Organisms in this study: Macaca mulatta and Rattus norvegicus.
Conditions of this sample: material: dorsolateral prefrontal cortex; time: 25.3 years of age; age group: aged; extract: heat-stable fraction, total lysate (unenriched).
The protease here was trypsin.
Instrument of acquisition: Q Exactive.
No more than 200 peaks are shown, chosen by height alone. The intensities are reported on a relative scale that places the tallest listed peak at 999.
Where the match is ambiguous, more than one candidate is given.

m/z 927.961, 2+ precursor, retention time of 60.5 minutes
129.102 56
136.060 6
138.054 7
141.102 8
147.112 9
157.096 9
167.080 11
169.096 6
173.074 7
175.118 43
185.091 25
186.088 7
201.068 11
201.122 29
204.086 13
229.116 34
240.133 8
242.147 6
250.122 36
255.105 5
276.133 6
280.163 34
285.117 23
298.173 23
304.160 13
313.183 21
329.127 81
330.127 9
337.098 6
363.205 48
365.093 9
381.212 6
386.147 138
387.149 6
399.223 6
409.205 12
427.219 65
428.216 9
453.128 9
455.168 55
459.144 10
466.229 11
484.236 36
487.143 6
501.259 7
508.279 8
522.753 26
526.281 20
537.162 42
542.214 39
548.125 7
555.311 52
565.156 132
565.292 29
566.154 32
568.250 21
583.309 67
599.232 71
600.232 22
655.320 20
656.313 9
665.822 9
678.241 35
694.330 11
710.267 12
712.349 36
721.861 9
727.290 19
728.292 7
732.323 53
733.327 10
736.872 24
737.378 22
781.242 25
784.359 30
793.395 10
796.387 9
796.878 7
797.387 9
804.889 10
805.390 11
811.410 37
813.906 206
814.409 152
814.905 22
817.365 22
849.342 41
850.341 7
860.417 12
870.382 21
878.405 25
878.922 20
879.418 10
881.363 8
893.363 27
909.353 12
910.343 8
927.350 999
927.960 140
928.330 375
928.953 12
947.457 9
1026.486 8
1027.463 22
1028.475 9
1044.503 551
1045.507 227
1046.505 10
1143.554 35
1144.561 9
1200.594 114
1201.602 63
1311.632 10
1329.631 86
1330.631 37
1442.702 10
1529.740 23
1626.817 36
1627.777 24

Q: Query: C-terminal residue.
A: R, that is, arginine.

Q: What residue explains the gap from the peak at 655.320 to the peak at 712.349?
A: For a gap of 57.029, the match is glycine (G), with residue mass 57.021.

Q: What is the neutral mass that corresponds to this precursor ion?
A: 1853.907 Da, which is the difference m/z − 1.00728 multiplied by 2.

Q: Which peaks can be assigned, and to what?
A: 175.118 [y1] | 304.160 [y2] | 732.323 [y6] | 860.417 [y7] | 947.457 [y8] | 1044.503 [y9] | 522.753 [y9++] | 1143.554 [y10] | 1200.594 [y11] | 1329.631 [y12] | 1442.702 [y13] | 721.861 [y13++] | 1529.740 [y14] | 1626.817 [y15] | 813.906 [y15++] | 229.116 [b2] | 526.281 [b5] | 655.320 [b6] | 712.349 [b7] | 811.410 [b8] | 1026.486 [y9-H2O] | 1027.463 [y9-NH3] | 1311.632 [y12-H2O] | 656.313 [y12-H2O++] | 804.889 [y15-H2O++] | 805.390 [y15-NH3++] | 508.279 [b5-H2O] | 694.330 [b7-H2O] | 793.395 [b8-H2O] | 201.122 [a2] | 298.173 [a3] | 927.960 [precursor++] | 129.102 [internal GV-CO] | 157.096 [internal GV] | 167.080 [internal PS-H2O] | 185.091 [internal PS] | 313.183 [internal PSK] | 387.149 [internal QEE] | 399.223 [internal LEGV] | 427.219 [internal EPSL] | 484.236 [internal PSLEG] | 583.309 [internal PSLEGV] | 733.327 [y6 isotope] | 814.409 [y15++ isotope] | 814.905 [y15++ 2nd isotope] | 1028.475 [y9-NH3 isotope] | 1045.507 [y9 isotope] | 1046.505 [y9 2nd isotope] | 1144.561 [y10 isotope] | 1201.602 [y11 isotope] | 1330.631 [y12 isotope]

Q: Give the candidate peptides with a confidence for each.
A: VEPSLEGVPSKGNQEER
Conf.: almost certain, 99%

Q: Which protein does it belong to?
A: Ermin (ERMN, A0A1D5Q5I2, Macaca mulatta), residues 81 to 97; it is shared, with other genes numbering 1.

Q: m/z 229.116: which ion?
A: The peak at m/z 229.116 belongs to b2, i.e. the first 2 residues (VE), charge 1+.

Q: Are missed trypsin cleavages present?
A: 1, C-terminal to K11.